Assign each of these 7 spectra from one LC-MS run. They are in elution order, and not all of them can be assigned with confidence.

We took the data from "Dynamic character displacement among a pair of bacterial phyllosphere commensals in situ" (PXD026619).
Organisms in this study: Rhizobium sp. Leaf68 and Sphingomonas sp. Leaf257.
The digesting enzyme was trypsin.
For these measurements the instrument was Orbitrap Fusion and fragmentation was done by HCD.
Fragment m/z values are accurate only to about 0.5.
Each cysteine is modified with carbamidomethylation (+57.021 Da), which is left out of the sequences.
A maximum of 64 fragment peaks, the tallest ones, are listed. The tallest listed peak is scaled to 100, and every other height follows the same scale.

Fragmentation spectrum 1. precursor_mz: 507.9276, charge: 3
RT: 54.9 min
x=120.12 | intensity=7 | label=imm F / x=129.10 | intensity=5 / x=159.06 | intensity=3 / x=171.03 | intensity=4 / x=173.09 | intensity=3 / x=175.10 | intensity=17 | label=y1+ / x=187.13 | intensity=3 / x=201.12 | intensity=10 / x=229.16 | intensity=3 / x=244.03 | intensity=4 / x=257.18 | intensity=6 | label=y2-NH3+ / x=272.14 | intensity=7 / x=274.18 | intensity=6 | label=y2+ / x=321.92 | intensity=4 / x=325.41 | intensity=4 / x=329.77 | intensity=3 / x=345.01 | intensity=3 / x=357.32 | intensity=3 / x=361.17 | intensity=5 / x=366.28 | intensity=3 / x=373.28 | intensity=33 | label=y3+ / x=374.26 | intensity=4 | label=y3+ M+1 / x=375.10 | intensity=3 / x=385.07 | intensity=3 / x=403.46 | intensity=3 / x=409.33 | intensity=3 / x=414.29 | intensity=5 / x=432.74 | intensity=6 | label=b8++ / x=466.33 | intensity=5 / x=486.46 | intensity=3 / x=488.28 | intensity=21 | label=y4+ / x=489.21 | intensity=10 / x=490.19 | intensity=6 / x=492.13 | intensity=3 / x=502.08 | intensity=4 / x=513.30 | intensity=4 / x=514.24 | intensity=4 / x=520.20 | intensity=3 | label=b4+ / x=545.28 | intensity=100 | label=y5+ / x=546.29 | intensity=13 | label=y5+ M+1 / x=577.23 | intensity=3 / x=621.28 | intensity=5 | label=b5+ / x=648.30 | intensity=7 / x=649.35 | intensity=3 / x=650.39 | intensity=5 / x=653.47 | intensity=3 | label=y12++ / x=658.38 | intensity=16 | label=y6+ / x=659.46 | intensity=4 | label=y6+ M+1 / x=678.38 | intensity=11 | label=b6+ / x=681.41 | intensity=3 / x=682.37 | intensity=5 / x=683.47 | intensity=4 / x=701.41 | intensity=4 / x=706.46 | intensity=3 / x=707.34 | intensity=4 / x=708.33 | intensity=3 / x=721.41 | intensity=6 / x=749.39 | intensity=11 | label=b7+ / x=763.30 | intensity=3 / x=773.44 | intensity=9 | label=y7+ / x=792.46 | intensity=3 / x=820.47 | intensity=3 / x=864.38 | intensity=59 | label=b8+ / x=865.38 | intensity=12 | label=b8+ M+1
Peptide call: TDRFTGADLGDVVR
Match probability: 0.99
Mass error: +1.7 ppm; Residues whose order the peaks leave open: T1-D2, R3-F4

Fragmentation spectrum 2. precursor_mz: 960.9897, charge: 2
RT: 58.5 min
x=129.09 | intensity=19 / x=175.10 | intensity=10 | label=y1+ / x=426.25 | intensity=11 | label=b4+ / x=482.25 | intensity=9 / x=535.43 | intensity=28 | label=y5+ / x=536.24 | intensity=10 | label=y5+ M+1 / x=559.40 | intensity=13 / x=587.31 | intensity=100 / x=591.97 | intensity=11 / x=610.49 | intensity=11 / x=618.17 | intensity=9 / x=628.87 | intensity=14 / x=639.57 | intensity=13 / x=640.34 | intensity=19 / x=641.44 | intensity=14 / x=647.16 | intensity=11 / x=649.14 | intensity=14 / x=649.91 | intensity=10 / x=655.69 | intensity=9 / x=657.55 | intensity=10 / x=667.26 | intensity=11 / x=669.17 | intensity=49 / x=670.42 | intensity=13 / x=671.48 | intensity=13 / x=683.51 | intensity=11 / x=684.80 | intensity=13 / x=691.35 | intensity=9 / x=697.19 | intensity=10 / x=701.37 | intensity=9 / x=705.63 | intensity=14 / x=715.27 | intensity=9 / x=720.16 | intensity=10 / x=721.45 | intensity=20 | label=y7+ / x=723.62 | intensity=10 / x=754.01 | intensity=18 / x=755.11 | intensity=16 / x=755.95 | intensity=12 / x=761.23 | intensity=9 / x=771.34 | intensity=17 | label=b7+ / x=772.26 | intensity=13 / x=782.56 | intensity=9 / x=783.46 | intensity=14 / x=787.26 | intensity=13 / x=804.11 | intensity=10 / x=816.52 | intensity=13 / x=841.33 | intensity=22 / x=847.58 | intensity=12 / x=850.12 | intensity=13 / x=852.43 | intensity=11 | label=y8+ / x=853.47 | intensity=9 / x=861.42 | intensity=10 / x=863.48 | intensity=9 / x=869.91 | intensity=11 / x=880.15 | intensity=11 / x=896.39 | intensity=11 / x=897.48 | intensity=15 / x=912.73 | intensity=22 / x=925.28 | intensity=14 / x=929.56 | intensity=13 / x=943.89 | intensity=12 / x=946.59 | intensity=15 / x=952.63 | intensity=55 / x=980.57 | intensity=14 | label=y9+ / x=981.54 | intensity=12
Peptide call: KLLADDDGLQMSVSATTR
Match probability: 0.90
Mass error: +1.4 ppm; Residues whose order the peaks leave open: K1-A4, G8-L9, S12-V13, S14-T17

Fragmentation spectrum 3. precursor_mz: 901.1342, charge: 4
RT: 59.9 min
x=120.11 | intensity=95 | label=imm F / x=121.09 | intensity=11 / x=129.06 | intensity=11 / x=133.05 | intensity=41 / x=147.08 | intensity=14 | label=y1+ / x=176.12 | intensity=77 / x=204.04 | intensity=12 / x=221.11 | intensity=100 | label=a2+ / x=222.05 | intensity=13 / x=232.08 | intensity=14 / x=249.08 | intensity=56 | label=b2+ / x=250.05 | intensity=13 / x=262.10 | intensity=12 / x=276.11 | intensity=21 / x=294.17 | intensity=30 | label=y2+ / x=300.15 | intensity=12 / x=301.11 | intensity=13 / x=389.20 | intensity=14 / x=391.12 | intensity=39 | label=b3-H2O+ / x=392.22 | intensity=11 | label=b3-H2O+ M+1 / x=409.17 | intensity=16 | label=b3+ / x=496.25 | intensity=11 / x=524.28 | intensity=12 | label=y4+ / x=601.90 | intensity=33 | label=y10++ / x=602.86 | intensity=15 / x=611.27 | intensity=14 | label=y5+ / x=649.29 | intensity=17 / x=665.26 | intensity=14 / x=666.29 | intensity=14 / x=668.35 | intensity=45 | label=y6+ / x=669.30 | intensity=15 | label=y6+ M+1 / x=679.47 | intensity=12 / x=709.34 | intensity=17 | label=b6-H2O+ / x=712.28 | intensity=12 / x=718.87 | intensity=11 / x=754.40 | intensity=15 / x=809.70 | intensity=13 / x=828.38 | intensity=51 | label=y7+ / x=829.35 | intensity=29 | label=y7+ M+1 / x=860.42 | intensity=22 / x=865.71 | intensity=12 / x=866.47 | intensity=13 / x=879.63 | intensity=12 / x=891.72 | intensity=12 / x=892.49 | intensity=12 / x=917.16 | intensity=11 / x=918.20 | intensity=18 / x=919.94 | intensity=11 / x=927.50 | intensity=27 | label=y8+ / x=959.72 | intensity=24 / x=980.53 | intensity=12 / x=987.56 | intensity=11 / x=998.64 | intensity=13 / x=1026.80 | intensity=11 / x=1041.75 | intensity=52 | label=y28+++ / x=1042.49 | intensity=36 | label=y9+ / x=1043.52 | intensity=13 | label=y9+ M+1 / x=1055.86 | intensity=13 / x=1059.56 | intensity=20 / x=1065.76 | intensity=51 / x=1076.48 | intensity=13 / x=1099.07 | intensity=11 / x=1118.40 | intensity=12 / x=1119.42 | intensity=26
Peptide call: FTCASCGAGYHDSFKPTQVEGVCDVCGSTEFK
Match probability: 0.90
Mass error: +0.6 ppm; Residues whose order the peaks leave open: F1-T2, S5-V22, T29-E30

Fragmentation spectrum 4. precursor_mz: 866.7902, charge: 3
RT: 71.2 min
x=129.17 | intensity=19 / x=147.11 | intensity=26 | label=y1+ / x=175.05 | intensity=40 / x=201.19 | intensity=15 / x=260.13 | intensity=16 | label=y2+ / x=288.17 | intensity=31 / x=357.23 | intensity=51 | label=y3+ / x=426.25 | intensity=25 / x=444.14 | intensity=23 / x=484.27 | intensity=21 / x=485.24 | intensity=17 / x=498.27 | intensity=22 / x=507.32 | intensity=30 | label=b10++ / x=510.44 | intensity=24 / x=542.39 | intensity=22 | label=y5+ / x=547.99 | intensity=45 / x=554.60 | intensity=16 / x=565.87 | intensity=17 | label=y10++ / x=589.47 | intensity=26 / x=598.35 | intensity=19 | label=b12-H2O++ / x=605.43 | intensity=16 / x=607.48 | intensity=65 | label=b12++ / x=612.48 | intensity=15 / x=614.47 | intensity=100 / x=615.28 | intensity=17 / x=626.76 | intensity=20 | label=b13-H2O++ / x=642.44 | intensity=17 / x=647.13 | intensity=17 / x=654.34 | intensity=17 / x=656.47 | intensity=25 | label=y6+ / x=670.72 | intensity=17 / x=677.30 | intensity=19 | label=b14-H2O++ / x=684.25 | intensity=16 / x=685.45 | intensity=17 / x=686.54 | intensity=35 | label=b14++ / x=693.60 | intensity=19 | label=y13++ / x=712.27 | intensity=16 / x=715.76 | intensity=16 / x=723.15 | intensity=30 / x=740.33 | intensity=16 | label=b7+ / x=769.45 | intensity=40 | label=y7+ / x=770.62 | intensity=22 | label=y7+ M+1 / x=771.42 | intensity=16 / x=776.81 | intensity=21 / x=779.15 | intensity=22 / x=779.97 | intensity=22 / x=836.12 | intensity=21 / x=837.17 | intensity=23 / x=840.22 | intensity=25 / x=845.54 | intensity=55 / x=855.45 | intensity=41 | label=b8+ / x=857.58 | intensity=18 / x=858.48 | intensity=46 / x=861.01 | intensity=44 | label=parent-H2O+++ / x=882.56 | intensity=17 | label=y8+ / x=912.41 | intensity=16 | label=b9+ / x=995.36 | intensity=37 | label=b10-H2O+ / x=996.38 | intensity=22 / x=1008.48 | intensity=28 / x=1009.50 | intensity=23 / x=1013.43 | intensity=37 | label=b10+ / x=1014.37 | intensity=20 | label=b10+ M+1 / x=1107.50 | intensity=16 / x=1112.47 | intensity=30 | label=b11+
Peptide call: (-17.03)-QTQDRGADGTVTGTPTFILNGKPLK
Match probability: 0.50
Next best: (-17.03)-QTQDRGADGTVTGTPTFLLNGKPLK 0.50

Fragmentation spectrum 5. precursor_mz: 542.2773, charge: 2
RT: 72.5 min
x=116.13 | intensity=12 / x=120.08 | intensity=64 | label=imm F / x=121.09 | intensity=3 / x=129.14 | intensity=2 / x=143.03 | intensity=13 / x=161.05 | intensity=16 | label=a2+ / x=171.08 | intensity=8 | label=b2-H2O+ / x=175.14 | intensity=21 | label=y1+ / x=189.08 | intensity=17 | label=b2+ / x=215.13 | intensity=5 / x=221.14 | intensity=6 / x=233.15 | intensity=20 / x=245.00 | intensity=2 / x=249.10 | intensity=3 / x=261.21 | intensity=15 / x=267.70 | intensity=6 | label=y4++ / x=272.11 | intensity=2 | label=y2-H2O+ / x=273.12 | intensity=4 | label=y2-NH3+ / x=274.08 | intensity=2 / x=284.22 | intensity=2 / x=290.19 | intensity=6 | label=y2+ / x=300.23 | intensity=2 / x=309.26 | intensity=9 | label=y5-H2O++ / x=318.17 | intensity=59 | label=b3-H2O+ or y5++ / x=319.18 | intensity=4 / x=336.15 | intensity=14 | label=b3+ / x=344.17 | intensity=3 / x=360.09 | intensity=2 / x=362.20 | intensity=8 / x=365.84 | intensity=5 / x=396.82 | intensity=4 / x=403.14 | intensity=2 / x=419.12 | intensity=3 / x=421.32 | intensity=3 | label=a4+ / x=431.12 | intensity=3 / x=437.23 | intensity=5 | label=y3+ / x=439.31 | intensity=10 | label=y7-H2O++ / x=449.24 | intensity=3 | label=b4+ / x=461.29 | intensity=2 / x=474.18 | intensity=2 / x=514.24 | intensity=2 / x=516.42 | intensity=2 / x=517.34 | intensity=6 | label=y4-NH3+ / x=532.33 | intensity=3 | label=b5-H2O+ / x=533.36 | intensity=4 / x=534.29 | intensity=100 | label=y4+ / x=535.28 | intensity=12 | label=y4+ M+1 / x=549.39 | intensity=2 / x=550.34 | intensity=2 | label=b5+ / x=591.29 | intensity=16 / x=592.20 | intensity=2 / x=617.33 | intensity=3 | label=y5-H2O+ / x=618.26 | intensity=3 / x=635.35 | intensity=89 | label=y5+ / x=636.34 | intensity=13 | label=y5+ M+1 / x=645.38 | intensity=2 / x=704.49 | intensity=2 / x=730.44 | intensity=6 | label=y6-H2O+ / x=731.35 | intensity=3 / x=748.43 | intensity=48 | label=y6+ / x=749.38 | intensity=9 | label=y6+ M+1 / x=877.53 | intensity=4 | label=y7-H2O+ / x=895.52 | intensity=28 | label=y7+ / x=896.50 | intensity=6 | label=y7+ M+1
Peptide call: STFLTPFDR
Match probability: 0.99
Mass error: +0.4 ppm; Residues whose order the peaks leave open: S1-T2

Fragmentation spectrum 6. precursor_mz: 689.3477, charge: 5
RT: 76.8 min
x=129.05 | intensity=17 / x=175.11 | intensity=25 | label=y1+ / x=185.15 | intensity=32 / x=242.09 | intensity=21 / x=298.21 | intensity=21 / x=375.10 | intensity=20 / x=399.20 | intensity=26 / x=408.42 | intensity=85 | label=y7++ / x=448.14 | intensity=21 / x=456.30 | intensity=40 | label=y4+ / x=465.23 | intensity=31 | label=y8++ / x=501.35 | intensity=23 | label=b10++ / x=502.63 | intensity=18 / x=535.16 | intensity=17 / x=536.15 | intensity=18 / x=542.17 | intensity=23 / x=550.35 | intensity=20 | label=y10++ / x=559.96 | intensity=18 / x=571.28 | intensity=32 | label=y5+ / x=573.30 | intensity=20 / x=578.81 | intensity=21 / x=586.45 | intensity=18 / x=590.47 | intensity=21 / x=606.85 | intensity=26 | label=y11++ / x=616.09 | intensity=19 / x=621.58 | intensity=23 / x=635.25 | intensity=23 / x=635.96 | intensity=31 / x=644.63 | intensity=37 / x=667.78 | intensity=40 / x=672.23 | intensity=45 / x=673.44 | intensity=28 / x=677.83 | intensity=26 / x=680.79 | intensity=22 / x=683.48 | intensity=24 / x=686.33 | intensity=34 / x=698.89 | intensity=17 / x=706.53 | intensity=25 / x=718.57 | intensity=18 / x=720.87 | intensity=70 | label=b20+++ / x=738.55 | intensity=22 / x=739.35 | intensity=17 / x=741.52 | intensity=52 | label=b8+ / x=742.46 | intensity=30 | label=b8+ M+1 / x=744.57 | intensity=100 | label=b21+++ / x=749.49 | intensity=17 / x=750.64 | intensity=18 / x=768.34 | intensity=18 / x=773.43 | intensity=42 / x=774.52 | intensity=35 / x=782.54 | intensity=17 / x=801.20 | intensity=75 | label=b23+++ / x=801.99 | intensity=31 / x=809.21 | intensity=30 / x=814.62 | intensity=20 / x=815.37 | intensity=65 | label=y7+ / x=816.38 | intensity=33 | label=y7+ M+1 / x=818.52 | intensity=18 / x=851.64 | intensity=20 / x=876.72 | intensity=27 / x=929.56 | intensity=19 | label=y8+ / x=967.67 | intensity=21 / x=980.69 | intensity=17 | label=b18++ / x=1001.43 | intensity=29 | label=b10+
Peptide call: NRAAEAAGMELIVHRNPEAEALGINPFDHGSR
Match probability: 0.99
Mass error: +1.8 ppm; Residues whose order the peaks leave open: N1-G8, M9-E10, L11-E18, A19-E20, P26-F27, H29-S31

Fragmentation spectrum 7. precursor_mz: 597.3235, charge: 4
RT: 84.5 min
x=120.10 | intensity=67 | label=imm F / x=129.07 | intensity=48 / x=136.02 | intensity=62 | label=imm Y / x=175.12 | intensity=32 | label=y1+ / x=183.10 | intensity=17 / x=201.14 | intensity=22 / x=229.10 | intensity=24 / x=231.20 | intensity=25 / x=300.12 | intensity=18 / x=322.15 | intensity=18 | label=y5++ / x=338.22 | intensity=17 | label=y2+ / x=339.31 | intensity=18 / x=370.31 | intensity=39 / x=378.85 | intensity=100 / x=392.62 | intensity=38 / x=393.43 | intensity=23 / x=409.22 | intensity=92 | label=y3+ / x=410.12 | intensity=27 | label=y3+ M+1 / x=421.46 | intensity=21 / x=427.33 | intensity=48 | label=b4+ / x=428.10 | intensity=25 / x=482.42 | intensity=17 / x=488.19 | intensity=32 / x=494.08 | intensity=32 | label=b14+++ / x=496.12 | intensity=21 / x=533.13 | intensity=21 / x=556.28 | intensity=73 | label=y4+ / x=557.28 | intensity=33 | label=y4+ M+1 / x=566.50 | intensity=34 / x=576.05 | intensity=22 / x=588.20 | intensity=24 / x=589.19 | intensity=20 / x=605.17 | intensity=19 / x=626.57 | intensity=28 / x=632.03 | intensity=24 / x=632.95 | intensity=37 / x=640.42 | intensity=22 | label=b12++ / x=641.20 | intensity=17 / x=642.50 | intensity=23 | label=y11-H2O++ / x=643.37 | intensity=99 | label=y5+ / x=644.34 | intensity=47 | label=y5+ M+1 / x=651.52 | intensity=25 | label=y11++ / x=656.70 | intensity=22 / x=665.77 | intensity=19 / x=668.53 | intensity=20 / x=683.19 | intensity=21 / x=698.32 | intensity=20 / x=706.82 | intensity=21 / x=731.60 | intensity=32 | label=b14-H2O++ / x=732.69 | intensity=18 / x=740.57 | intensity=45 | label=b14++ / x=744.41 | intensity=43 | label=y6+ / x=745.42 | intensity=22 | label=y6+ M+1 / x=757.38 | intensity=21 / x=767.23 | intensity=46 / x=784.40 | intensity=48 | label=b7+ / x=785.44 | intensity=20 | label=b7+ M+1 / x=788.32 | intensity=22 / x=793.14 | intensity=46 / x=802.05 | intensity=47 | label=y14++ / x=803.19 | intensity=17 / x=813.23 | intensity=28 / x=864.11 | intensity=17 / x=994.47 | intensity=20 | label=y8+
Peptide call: KGLKPLFPFGHGLSYTSFAYR
Match probability: 0.99
Mass error: +0.6 ppm; Residues whose order the peaks leave open: K1-K4, P5-F7, P8-G10, H11-G12